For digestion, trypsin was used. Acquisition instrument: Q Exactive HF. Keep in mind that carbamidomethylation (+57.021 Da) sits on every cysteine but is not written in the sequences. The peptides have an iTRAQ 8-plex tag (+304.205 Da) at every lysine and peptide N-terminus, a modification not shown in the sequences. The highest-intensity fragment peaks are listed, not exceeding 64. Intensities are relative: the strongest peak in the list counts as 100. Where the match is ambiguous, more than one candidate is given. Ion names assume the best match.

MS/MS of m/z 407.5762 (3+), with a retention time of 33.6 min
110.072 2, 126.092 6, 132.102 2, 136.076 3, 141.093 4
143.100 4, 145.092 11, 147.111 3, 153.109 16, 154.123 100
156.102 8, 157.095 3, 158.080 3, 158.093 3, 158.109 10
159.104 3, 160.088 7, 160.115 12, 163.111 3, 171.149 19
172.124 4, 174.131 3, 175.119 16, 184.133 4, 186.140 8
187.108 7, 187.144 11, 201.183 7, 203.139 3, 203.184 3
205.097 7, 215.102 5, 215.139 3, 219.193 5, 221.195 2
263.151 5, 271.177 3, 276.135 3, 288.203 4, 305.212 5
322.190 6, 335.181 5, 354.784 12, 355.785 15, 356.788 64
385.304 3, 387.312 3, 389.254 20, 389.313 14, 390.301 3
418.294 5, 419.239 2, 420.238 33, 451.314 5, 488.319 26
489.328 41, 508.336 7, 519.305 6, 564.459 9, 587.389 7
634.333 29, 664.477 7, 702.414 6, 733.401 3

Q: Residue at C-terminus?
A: It is arginine (R).

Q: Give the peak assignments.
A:
  420.238 b1
  634.333 b3
  488.319 y4
  389.254 y3
  175.119 y1
  587.389 y5
  519.305 b2
  702.414 y6
  305.212 cleaved tag
  288.203 y2
  271.177 y2-NH3
  733.401 b4
  158.093 y1-NH3

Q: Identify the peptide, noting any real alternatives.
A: DVDVVTIR (strong)

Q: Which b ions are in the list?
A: b1, b2, b3 and b4.

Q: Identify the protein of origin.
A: Isocitrate dehydrogenase [NAD] subunit, mitochondrial (C7M84_006667, A0A3R7PRK1), residues 133 to 140 (shared; other genes: 2).

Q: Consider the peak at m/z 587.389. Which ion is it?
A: The ion observed at m/z 587.389 is y5. It represents the last 5 residues (VVTIR), charge 1+.